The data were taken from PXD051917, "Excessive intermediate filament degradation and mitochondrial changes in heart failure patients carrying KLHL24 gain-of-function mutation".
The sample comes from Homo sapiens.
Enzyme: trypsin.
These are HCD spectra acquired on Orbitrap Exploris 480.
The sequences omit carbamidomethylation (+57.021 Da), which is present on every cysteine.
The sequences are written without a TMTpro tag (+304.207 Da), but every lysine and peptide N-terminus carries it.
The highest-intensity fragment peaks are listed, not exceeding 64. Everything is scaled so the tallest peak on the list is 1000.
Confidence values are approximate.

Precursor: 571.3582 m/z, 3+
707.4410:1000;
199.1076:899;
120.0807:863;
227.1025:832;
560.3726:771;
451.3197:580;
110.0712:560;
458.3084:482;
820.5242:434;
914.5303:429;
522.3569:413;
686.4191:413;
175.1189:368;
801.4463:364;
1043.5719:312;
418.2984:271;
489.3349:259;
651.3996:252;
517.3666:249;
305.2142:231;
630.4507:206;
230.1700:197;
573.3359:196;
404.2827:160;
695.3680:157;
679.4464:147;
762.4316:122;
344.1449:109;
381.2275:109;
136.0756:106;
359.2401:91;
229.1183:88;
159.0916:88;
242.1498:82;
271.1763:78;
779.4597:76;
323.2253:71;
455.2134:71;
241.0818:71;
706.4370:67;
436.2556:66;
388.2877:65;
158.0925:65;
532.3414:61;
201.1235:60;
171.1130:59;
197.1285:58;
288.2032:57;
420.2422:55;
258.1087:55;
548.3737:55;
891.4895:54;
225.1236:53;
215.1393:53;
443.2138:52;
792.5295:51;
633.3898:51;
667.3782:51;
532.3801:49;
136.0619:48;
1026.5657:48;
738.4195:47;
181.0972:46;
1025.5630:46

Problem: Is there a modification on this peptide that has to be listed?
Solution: No, there is none to report.

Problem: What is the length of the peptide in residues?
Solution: A total of 10 residues.

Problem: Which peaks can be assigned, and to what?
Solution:
| m/z | ion |
|---|---|
| 451.3197 | y(1)+ +K |
| 522.3569 | y(2)+ +A |
| 651.3996 | y(3)+ +E |
| 779.4597 | y(4)+ +Q |
| 418.2984 | b(1)+ +L |
| 489.3349 | b(2)+ +A |
| 560.3726 | b(3)+ +A |
| 707.4410 | b(4)+ +F |
| 820.5242 | b(5)+ +I |
| 633.3898 | y(3)-H2O+ |
| 762.4316 | y(4)-NH3+ |
| 381.2275 | y(4)-H2O++ |
| 532.3801 | a(3)+ |
| 679.4464 | a(4)+ |
| 792.5295 | a(5)+ |
| 120.0807 | imm F |
| 305.2142 | whole tag |

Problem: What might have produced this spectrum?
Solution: LAAFILQEAK
How sure: 99%

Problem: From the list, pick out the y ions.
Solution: y1, y2, y3 and y4.

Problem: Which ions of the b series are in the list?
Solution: b1, b2, b3, b4 and b5.

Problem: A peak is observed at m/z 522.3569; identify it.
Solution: m/z 522.3569: y(2)+, the last 2 residues (AK), charge 1+.

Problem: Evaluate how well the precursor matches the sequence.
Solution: Computed m/z 571.3583, giving -0.1 ppm error.